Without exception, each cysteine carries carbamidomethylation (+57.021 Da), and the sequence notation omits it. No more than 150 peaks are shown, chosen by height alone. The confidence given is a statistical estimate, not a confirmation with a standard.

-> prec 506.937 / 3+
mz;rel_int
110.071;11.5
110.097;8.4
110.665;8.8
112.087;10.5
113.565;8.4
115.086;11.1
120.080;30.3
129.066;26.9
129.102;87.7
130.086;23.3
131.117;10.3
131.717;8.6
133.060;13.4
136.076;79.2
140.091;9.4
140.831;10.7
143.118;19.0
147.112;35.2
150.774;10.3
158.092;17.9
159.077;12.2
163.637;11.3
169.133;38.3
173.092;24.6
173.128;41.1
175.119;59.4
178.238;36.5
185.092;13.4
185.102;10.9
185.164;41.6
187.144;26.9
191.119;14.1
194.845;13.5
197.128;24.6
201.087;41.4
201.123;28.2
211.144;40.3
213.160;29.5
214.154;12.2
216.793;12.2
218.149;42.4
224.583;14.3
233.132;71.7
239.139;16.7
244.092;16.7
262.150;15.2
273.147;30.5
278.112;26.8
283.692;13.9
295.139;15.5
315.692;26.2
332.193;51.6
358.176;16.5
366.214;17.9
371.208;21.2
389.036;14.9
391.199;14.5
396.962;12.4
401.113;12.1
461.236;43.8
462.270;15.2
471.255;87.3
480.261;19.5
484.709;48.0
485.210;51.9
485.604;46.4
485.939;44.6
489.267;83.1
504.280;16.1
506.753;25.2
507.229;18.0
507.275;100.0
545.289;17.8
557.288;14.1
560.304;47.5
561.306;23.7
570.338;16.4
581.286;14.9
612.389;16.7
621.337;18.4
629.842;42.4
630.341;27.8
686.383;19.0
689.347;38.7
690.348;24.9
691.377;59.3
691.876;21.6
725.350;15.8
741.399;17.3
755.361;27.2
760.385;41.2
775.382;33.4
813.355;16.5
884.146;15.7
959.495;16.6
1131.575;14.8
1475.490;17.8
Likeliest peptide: M[Oxidation]IQRLTAEVENAK
Certainty: near certain
Not ruled out: none in contention
PTMs: oxidation on M1
Calculated monoisotopic mass: 1517.7872 Da
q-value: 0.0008
Order taken from the database: Q3-R4, L5-T6
Fragment ions: R-NH3 immonium = 112.087 | y1-H2O = 129.102 | y1-NH3 = 130.086 | y1 = 147.112 | b2-CH4SO = 197.128 | y2-NH3 = 201.123 | y2 = 218.149 | a2 = 233.132 | b4²⁺ = 273.147 | y3 = 332.193 | b6-H2O²⁺ = 371.208 | y4 = 461.236 | prec-CH4SO³⁺ = 485.604 | prec-CH4SO³⁺ 13C = 485.939 | b4 = 545.289 | y5 = 560.304 | y5 13C = 561.306 | y11²⁺ = 629.842 | y11²⁺ 13C = 630.341 | y12²⁺ = 686.383 | y6 = 689.347 | y6 13C = 690.348 | y7 = 760.385 | b8 = 959.495

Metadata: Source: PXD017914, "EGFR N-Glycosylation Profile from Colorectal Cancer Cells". The sample analysed here came from Homo sapiens. The proteins had been digested by trypsin. Instrument: Orbitrap Fusion; fragmentation: HCD.